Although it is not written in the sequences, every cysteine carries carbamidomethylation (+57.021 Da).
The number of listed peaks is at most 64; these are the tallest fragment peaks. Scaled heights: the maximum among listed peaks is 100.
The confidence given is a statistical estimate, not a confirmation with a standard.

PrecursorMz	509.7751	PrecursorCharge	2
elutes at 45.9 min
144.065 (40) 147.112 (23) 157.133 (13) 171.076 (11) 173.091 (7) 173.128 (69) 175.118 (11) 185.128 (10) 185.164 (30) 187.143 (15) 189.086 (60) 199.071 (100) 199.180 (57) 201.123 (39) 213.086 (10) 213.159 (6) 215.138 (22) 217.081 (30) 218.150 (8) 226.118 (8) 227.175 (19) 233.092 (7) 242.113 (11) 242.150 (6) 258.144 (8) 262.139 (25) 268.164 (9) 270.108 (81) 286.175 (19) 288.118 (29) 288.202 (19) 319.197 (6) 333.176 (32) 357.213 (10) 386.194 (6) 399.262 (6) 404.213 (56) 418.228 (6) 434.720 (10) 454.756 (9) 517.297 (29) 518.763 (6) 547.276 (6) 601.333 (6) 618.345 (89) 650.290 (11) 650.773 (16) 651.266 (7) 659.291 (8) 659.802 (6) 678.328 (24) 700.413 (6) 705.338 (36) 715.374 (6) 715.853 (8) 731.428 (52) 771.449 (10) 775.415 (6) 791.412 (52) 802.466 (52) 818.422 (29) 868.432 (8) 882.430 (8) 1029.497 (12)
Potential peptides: {"DTALTIAADK": 0.99}
Modifications: none
Chemical formula: C43H75N11O17
Matched intensity: 53%
Bond coverage: 8 of 9
Neutral mass: 1017.536 Da
Order not fixed by the main ion series: D1-T2
Annotation:
mz,ion
199.071,b2-H2O
618.345,y6
270.108,b3-H2O
189.086,a2
404.213,y4
802.466,y8
731.428,y7
333.176,y3
217.081,b2
288.118,b3
517.297,y5
262.139,y2
147.112,y1
215.138,internal-LT
286.175,internal-TAL
187.143,internal-LT-CO
157.133,internal-AL-CO
185.128,internal-AL
357.213,y7-H2O 2+
268.164,internal-TAL-H2O
173.091,internal-TA
399.262,internal-ALTI

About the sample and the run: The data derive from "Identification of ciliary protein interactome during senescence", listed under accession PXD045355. The biological source of the sample is Homo sapiens. Conditions of this sample: strain: RPTEC/TERT1; material: renal proximal tubular epithelial cells; genotype: APEX2 only; extract: streptavidin enrichment of biotinylated proteins. Cleaved with trypsin. Acquired on Q Exactive.